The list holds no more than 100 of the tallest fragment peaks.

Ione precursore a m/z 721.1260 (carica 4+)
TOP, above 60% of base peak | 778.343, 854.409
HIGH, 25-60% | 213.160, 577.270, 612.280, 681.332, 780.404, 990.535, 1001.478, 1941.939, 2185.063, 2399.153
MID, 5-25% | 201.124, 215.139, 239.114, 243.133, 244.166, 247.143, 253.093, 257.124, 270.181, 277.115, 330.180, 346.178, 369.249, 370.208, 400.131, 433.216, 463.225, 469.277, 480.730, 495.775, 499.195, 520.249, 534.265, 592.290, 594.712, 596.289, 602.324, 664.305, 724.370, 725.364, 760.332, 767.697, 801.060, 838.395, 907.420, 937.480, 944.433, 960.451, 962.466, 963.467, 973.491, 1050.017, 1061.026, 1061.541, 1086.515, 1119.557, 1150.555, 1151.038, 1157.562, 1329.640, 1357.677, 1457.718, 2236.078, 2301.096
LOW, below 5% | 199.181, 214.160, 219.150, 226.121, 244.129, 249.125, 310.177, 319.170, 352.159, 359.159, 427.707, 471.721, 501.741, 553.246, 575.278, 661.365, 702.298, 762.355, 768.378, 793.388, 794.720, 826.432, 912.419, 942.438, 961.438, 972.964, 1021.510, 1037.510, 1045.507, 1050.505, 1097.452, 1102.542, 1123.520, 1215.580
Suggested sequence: VIVGIVDSGVDIEHEDLKGM(ox)IWTNPK selected as M+1
Assignment confidence: 0.75
Precursor neutral mass: 2880.475 Da (M+1 peak)
Marked peaks: b2 213.16, y2 244.17, b4 369.25, y10^2 602.32, y12^2 724.37, y8 962.47, y8 M+1 963.47, y20^2 1150.56, y16 1941.94, y19 2185.06, y20-CH4SO 2236.08, y21 2399.15

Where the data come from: Species sampled: Flavobacterium johnsoniae. Recorded for this sample: strain: CJ1827 (streptomycin-resistant derivative of ATCC 17061); material: cell lysate; medium: Casitone Yeast Extract (CYE); extract: anti-GFP co-immunoprecipitation after DSSO cross-linking. Proteolysis: trypsin. Mass spectrometer used: Q Exactive Plus. Fragment peaks have been charge-reduced to 1+ wherever their charge could be determined.